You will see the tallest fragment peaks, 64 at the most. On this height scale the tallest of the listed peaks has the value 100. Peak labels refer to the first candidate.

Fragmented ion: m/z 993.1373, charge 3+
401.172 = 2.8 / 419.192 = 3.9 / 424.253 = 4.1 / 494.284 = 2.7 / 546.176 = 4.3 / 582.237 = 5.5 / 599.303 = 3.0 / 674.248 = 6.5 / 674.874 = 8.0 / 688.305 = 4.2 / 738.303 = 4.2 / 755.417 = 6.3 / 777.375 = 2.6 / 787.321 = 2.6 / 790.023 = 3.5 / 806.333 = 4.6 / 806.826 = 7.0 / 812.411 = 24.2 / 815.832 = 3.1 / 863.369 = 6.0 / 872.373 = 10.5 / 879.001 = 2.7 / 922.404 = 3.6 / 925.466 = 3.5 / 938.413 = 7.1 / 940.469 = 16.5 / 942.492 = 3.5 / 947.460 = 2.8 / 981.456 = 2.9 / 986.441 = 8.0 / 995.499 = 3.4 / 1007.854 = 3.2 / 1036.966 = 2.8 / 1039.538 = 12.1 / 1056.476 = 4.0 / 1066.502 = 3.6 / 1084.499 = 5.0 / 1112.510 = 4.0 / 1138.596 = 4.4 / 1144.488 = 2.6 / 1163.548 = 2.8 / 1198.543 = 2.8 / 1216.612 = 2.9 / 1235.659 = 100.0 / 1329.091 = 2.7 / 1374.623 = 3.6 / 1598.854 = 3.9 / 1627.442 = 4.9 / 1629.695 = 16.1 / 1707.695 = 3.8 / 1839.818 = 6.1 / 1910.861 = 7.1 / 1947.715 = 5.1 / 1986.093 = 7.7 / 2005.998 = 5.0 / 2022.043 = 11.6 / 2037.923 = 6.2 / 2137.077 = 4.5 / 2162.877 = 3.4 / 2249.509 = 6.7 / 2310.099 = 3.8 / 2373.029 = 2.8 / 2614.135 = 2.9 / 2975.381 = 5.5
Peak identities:
- y8, 812.411
- y9 +Q, 940.469
- y10 +V, 1039.538
- y11 +V, 1138.596
- y12 +P, 1235.659
- y13++ +L, 674.874
- y18++, 947.460
- b3 +VW[Trp->Kynurenin]E, 419.192
- b9, 1084.499
- b10 +N, 1198.543
- b16, 1839.818
- b18 +VV, 2037.923
- b6-H2O, 738.303
- b8-H2O, 938.413
- b24-NH3, 2614.135
- int PVVQ, 424.253
Putative IDs: {"VW[Trp->Kynurenin]EYSSSIQNSDNDLPVVQGSSSFSLK": "40%"}
Observed mass: 2976.390 Da

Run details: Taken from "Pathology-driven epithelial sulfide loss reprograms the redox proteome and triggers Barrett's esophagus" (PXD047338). Organism: Homo sapiens. Recorded for this sample: material: esophageal biopsy. Peptides were generated by digestion with trypsin. Mass spectrometer: timsTOF Pro 2.